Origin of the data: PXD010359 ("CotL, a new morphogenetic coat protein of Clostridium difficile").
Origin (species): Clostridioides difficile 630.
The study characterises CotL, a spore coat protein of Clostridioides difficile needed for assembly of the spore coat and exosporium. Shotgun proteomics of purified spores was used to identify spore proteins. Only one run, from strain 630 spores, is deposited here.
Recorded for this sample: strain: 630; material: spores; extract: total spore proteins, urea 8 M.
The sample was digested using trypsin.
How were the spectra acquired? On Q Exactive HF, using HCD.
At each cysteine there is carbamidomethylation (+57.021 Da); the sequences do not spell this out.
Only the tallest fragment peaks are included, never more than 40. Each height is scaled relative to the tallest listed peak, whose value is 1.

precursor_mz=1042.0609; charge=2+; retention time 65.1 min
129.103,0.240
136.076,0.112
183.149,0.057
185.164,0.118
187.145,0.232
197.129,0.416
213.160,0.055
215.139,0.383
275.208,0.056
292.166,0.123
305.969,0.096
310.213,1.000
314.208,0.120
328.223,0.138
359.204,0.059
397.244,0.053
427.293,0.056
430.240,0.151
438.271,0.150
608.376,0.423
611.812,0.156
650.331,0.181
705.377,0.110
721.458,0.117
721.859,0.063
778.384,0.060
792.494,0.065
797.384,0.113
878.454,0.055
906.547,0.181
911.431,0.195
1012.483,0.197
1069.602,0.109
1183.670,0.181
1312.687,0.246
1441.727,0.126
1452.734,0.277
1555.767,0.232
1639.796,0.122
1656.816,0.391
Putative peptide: ITLVTNEENYNAIGLYKK
Confidence: near certain
Next best: none in contention
PTMs: none
Molecular formula: C94H151N23O30
Calculated mass: 2082.0997 Da
Mass error: +3.6 ppm
Explained intensity: 76%
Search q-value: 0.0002
Observed mass: 2082.107 Da
Residues the ladder does not order: I1-T2, G14-L15
Assignments:
- b3-H2O, 310.213
- y5, 608.376
- b2-H2O, 197.129
- y14, 1656.816
- b2, 215.139
- y11, 1312.687
- y1-H2O, 129.103
- a2, 187.145
- y13, 1555.767
- y8, 906.547
- y10, 1183.670
- y3, 438.271
- b3, 328.223
- y12, 1441.727
- int. YK, 292.166
- y14-NH3, 1639.796
- int. TLV, 314.208
- int. LV-CO, 185.164
- y6, 721.458
- immonium Y, 136.076
- y9, 1069.602
- y7, 792.494
- y13^2, 778.384
- b4, 427.293
- y2, 275.208
- y15^2, 878.454
- int. LV, 213.160